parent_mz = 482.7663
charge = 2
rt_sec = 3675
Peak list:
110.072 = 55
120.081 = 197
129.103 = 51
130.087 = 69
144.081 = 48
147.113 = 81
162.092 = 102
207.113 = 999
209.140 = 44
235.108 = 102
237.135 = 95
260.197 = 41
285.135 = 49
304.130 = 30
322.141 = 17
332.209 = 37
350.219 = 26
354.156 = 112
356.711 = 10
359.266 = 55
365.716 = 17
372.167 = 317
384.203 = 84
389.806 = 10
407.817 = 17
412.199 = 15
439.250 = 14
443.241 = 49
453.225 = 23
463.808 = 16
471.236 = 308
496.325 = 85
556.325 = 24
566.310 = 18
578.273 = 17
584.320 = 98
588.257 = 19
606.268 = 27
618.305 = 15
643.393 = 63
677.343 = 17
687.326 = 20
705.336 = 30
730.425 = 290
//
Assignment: SFSFHVIK
Match probability: 99%
Also possible: -
PTMs: none
Chemical formula: C47H69N11O11
Cleavages seen: 7 of 7
Species: Homo sapiens
Labelled peaks:
ion	m/z
y1	147.113
y2	260.197
y3	359.266
y4	496.325
y5	643.393
y6	730.425
y6++	365.716
y7++	439.250
b2	235.108
b3	322.141
b5	606.268
b6	705.336
y1-H2O	129.103
y1-NH3	130.087
y6-H2O++	356.711
b3-H2O	304.130
b5-H2O	588.257
b6-H2O	687.326
a2	207.113
a5	578.273
a6	677.343
int HV-CO	209.140
int HV	237.135
int FH	285.135
int HVI	350.219
int SFH-H2O	354.156
int SFH	372.167
int FHV	384.203
int SFHV	471.236
immonium H	110.072
immonium F	120.081

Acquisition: Organism: Homo sapiens. These are HCD spectra.